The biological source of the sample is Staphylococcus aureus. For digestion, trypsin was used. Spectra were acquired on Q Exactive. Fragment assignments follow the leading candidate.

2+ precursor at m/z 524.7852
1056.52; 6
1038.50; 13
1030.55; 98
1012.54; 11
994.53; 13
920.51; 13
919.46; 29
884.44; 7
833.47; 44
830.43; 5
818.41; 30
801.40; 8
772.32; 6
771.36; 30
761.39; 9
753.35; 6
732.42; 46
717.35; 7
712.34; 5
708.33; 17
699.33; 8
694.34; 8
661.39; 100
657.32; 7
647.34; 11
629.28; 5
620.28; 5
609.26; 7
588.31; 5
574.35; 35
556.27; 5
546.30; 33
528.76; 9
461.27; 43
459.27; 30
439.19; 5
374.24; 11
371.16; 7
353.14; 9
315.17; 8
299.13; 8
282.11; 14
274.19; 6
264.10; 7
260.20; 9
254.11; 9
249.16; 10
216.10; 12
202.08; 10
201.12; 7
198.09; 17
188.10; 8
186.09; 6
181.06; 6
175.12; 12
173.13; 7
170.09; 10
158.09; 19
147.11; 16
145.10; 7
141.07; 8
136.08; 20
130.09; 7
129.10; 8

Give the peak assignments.
y(1) +K (147.11) | y(2) +I (260.20) | y(3) +N (374.24) | y(4) +S (461.27) | y(5) +L (574.35) | y(6) +S (661.39) | y(7) +A (732.42) | y(8) +T (833.47) | y(9) +S (920.51) | b(2) +QS (216.10) | y(1)-H2O (129.10) | y(1)-NH3 (130.09) | b(2)-H2O (198.09) | b(3)-H2O (299.13) | b(4)-NH3 (371.16) | b(7)-H2O (657.32) | b(8)-H2O (771.36) | b(9)-H2O (884.44) | a(2) (188.10) | int(SL-CO) (173.13) | int(SL) (201.12) | int(SN) (202.08) | int(LSN) (315.17)

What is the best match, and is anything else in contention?
QSTASLSNIK
Confidence: 99%
Competing matches: -